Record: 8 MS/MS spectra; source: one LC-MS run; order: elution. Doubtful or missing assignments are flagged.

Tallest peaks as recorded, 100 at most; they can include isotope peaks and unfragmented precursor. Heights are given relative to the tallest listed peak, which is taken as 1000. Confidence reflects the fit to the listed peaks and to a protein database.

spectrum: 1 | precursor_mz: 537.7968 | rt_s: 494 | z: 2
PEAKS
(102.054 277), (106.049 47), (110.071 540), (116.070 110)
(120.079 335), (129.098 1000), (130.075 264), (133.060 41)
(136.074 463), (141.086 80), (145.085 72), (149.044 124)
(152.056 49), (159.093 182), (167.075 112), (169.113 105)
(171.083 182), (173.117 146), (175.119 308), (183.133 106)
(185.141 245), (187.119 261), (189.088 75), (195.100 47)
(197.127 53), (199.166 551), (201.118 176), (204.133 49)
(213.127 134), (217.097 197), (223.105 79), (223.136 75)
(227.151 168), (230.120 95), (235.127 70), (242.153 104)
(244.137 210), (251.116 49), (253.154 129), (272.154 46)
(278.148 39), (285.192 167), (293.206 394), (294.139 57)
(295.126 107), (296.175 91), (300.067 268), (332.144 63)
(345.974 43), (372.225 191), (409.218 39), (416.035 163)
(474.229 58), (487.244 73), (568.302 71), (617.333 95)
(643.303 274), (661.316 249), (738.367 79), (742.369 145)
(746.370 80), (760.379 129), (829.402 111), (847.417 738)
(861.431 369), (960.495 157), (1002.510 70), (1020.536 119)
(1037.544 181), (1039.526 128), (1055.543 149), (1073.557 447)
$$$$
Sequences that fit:
1. IISVSSDGPAK with an M+1 precursor | 0.99
Formula: C46H80N12O17
Share of listed intensity explained: 17%
Order not fixed by the main ion series: G8-K11
Marked peaks:
y9	847.417
y7-18	643.303
y7	661.316
y4	372.225
y10	960.495
y8-18	742.369
y8	760.379
y9-18	829.402
y5	487.244
y5-18^2	235.127

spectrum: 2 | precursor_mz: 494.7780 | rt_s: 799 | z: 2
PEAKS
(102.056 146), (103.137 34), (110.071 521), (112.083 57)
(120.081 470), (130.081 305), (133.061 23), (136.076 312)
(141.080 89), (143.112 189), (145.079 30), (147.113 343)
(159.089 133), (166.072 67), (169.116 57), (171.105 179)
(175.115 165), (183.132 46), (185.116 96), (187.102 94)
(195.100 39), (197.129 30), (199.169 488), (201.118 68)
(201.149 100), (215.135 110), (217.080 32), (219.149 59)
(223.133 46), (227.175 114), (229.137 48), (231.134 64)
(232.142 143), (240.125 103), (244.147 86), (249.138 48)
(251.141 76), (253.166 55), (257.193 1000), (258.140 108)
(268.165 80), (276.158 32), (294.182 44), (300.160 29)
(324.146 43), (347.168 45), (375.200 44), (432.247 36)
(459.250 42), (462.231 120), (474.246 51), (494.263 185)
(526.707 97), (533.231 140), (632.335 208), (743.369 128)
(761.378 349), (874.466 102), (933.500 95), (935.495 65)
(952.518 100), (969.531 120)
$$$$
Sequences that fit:
1. LLEGLSNNK with an M+1 precursor | 0.99
Formula: C42H74N12O15
Share of listed intensity explained: 19%
Order not fixed by the main ion series: G4-L5
Marked peaks:
y7	761.378
y1	147.113
y6	632.335
imm(E)	102.056
y7-18	743.369
y4	462.231
b2	227.175
y8	874.466
y3	375.200

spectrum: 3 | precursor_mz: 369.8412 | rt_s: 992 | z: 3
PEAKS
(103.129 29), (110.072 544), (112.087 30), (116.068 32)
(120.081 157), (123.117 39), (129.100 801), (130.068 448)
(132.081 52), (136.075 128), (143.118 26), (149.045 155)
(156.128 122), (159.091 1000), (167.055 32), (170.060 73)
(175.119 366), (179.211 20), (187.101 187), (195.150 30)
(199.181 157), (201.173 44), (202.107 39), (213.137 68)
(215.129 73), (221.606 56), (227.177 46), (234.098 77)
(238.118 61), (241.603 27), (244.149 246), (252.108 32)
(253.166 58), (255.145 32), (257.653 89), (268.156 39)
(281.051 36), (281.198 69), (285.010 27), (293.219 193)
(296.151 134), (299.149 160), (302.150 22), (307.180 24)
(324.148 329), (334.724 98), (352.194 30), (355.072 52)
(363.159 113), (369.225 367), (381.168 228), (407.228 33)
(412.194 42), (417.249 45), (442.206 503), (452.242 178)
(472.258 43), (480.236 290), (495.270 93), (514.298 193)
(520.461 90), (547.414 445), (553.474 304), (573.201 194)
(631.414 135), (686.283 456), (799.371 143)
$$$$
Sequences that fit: unassigned

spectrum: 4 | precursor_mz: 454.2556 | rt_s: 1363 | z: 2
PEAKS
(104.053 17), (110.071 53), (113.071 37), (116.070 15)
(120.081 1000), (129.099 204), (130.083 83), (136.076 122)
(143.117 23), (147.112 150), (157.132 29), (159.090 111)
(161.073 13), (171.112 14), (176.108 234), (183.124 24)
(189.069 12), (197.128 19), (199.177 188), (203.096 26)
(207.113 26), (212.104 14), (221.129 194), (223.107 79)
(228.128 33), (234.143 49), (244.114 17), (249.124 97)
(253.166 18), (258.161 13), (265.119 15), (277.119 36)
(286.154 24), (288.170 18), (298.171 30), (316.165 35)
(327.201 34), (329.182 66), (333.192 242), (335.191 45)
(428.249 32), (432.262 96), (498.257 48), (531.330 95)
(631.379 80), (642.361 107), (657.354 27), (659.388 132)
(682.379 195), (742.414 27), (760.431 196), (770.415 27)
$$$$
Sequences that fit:
1. FTQVVWK | 0.99
Formula: C45H66N10O10
Share of listed intensity explained: 58%
Order not fixed by the main ion series: none
Marked peaks:
imm(F)	120.081
y2	333.192
y6	760.431
a2	221.129
y1	147.112
y5	659.388
imm(W)	159.090
y5-17	642.361
b2	249.124
y3	432.262
y4	531.330
internal-TQV	329.182
y2-17	316.165
internal-QVV	327.201
internal-TQVV	428.249
internal-VW	286.154
internal-VW-28	258.161

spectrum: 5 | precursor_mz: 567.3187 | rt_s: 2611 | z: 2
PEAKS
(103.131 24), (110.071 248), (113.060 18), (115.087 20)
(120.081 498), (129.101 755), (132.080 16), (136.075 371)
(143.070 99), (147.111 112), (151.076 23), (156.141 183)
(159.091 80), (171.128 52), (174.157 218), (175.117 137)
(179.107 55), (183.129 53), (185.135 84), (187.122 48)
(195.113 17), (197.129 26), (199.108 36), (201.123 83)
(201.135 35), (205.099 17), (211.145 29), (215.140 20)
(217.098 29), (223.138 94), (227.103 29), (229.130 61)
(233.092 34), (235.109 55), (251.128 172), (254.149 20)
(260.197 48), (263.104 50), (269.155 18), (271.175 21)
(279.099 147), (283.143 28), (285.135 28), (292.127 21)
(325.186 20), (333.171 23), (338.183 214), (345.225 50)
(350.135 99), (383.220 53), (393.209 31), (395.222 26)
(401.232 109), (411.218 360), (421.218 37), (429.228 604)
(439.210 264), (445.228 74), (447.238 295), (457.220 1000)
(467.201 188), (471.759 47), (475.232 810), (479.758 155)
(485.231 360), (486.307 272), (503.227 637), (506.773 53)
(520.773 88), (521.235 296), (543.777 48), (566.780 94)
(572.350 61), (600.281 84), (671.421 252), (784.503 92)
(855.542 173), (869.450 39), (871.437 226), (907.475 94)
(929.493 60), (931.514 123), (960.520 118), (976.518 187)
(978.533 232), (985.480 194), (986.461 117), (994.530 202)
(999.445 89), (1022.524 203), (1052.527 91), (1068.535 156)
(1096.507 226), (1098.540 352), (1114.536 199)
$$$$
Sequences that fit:
1. YDAIVNALVR | 0.60
Marked peaks:
imm(Y)	136.075
y6	671.421
y8	855.542
b2	279.099
y1	175.117
b3	350.135
y7	784.503
y5	572.350

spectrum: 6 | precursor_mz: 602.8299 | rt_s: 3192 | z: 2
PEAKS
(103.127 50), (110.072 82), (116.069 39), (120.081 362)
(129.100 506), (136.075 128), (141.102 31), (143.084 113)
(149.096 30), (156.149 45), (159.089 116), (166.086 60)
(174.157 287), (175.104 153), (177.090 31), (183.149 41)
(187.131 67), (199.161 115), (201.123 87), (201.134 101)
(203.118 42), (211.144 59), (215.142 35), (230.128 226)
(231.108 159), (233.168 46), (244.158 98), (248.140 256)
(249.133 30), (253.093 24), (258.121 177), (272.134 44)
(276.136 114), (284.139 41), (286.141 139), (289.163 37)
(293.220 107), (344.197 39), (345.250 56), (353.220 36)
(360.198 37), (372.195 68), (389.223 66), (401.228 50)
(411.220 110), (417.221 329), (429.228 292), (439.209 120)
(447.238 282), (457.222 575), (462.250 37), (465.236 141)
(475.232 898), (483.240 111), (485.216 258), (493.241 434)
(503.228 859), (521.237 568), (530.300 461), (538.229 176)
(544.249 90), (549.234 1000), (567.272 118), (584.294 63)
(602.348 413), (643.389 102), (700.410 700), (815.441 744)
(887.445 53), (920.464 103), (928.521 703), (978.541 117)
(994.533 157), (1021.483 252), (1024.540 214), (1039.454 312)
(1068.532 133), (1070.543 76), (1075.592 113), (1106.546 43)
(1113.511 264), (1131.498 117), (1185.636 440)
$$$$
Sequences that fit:
1. QFLDGLLGANR with an M+1 precursor | 0.99
Formula: C53H86N16O16
Share of listed intensity explained: 28%
Order not fixed by the main ion series: N10-R11
Marked peaks:
y8	815.441
y9	928.521
y7	700.410
y5	530.300
imm(F)	120.081
y4	417.221
a2	248.140
b2-18	258.121
internal-LDG	286.141
b2	276.136
y10	1075.592
y6	643.389
b5-17	544.249
b3-17	372.195
b3	389.223
y2-17	272.134
y2	289.163
y3	360.198

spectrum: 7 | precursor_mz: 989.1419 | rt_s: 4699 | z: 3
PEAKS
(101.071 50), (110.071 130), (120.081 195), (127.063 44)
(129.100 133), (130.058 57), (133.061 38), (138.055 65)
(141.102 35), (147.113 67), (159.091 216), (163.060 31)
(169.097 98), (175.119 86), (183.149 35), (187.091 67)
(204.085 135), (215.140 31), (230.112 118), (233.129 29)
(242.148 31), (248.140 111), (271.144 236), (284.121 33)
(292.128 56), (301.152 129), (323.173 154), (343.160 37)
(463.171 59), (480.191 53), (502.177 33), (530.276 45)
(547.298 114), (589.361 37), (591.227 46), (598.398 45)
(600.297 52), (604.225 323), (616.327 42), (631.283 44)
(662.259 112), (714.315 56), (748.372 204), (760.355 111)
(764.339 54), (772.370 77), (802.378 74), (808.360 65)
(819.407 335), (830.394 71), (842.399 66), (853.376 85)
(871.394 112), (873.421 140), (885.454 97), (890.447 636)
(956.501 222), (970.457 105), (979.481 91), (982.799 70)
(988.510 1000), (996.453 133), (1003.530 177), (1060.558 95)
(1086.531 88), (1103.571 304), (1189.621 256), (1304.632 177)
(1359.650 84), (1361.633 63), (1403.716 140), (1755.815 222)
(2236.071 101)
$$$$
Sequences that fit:
1. QFGM(+15.99)QAVLWDHDTLDWLAASNPFQR with an M+3 precursor | 0.90
Formula: C134H192N36O39S
Share of listed intensity explained: 35%
Order not fixed by the main ion series: Q1-M4, Q5-L14, D15-W16, S20-N21, P22-Q24
Marked peaks:
y8	890.447
y7	819.407
imm(W)	159.091
y6	748.372
imm(F)	120.081
y9	1003.530
y11	1304.632
b8-18	873.421
imm(H)	110.071
internal-AAS	230.112
y4	547.298
b6-17	662.259
a2	248.140
y1	175.119
y7-17	802.378
b13-18^2	764.339
b4	480.191
a1	101.071
b5-17	591.227
y4-17	530.276
internal-TL	215.140

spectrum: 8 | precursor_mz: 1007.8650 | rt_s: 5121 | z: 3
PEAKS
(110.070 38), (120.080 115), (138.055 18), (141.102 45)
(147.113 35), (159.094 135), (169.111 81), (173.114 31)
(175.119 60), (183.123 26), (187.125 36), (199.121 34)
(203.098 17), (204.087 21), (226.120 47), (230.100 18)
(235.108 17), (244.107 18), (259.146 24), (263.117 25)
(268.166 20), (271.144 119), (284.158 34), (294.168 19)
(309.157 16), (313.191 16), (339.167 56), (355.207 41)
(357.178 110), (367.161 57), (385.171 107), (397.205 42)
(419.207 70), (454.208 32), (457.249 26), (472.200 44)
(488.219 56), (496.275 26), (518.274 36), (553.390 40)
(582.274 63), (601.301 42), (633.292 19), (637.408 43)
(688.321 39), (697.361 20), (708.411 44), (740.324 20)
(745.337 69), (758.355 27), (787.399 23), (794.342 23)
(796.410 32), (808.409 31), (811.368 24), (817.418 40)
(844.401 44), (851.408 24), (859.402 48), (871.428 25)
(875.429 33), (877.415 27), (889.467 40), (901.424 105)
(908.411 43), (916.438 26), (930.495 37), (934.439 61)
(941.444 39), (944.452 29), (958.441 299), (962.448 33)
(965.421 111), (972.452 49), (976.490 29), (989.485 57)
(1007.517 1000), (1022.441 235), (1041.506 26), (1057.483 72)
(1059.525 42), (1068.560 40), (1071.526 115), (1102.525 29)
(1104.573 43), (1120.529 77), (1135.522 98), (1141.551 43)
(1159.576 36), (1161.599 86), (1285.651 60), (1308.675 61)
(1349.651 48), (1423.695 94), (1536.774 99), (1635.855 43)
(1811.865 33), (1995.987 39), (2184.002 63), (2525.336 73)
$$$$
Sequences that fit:
1. APVEVSNVFDTILVLDFGSQYSHLITR with an M+1 precursor | 0.99
Formula: C138H214N34O42
Share of listed intensity explained: 18%
Order not fixed by the main ion series: A1-V3, S6-N7, F9-T11, S19-T26
Marked peaks:
imm(F)	120.080
y13	1536.774
y12	1423.695
y10	1161.599
y22	2525.336
y11	1308.675
y1	175.119
a2	141.102
y6-18	708.411
y9	1104.573
y14	1635.855
b11-18	1141.551
b4	397.205
y6-17^2	355.207
imm(H)	110.070
b11	1159.576
b8	796.410
b5	496.275
b10-17	1041.506
b7	697.361
b3	268.166

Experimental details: The protease used was trypsin.